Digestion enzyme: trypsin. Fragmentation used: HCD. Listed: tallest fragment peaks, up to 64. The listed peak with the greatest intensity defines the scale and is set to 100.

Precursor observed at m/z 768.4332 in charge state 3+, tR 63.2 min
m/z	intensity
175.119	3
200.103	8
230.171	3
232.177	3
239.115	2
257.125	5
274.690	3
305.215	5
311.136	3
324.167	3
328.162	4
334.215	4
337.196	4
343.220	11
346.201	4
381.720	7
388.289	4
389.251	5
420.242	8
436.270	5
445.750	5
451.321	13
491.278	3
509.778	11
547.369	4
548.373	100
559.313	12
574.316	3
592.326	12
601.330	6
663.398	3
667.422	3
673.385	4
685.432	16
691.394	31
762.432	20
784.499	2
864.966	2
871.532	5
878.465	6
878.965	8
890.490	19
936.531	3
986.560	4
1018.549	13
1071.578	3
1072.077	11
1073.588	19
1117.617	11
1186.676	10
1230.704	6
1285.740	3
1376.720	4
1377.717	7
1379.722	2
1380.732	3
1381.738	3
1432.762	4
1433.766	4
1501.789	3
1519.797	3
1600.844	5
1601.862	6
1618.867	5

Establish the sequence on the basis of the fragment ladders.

The precursor sits at m/z 768.4332 with charge 3+, so the neutral mass is 2302.278 Da.

y series read C-terminus first; origin at water plus a proton (19.018):
y1 451.321: +432.303 = K(+304.21)
y2 548.373: +97.052 = P
y3 685.432: +137.059 = H
y4 784.499: +99.067 = V
y5 871.532: +87.033 = S
y6 986.560: +115.028 = D
y7 1073.588: +87.028 = S
y8 1186.676: +113.088 = L/I
y9 1285.740: +99.064 = V
Taking the last y ion from MH+ leaves 1017.55 = residues left unassigned

b series (read from the N-terminus; start 1.007, a proton):
b1 420.242: +419.235 = D with the terminal +304.21
b2 491.278: +71.036 = A
b3 592.326: +101.048 = T
b4 691.394: +99.068 = V
b5 762.432: +71.038 = A
b6 890.490: +128.058 = Q
b7 1018.549: +128.059 = Q
b8 1117.617: +99.068 = V
b9 1230.704: +113.087 = L/I
b11 1432.762: +202.058 = a mass that would fit A + M, or D + S
b12 1519.797: +87.035 = S
b13 1618.867: +99.070 = V
Remainder from the last b ion to MH+ minus water: 666.41 = residues left unassigned

matched_peptide = (tmtpro)-DATVAQQVLSDSVHPK(tmtpro); calculated_mass = 2302.278 Da. These steps cannot tell L from I.

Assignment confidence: 0.99
Peak annotations:
ion	m/z
int. AQ	200.103
int. QQ	257.125
y2(2+)	274.690
cleaved tag	305.215
int. SVH	324.167
int. AQQ	328.162
y3(2+)	343.220
b1	420.242
y5(2+)	436.270
y1	451.321
b2	491.278
y2	548.373
b3-H2O	574.316
b3	592.326
a4	663.398
y3-H2O	667.422
b4-H2O	673.385
y3	685.432
b4	691.394
b5	762.432
y4	784.499
y5	871.532
b14(2+)	878.465
b14(2+) iso1	878.965
b6	890.490
y6	986.560
b7	1018.549
y7	1073.588
b8	1117.617
y8	1186.676
b9	1230.704
y9	1285.740
b11	1432.762
b11 iso1	1433.766
b12-H2O	1501.789
b12	1519.797
b13-H2O	1600.844
b13	1618.867